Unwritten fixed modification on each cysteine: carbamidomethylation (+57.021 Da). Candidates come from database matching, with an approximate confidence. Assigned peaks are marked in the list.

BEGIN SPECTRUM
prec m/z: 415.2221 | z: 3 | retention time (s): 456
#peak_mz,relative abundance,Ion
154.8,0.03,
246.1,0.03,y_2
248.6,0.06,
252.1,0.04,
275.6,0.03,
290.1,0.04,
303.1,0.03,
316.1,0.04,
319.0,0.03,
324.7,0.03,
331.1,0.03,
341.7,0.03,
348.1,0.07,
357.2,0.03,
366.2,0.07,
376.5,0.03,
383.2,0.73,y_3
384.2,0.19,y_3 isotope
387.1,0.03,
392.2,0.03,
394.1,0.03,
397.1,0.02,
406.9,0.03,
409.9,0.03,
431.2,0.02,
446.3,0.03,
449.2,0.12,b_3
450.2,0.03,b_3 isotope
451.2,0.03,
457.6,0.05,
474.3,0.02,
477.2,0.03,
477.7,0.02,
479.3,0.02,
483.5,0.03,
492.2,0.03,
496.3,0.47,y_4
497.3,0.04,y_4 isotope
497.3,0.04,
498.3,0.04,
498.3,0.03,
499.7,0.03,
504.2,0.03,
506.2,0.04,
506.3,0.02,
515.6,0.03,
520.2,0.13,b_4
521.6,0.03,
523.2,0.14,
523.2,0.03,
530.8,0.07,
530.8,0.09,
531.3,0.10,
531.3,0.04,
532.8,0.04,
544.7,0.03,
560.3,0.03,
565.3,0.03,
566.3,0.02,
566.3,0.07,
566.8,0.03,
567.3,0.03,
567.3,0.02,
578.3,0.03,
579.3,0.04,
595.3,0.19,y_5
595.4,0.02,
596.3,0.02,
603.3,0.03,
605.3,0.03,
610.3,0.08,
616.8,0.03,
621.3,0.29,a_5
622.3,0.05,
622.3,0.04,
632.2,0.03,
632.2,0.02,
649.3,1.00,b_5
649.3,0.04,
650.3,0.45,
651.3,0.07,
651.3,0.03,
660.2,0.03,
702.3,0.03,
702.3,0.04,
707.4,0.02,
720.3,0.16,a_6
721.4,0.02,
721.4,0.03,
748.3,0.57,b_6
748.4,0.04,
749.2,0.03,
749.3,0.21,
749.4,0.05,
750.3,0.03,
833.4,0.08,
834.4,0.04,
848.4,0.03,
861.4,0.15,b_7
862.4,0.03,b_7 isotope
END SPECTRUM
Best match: YREAEVIHAR
Confidence in the match: 99%
Molecular formula: C54H86N18O16; Matched intensity: 52%; Bond coverage: 6 of 9; Neutral mass: 1242.644 Da

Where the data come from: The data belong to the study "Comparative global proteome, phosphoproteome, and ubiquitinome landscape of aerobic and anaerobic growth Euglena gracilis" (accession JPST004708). The sample originates from Euglena gracilis. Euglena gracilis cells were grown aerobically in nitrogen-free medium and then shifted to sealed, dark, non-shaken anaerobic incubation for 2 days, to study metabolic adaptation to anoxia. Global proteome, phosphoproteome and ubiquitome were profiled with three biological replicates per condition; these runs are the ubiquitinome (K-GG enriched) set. Recorded for this sample: strain: NIES-48; material: cells; treatment: aerobic; medium: nitrogen-free modified Cramer-Myers medium pH 3.5; extract: K-epsilon-GG ubiquitin remnant peptide enrichment; method: timsTOF HT, 60 min gradient, DDA. The digestion used trypsin. Fragment tolerance: 0.5 m/z.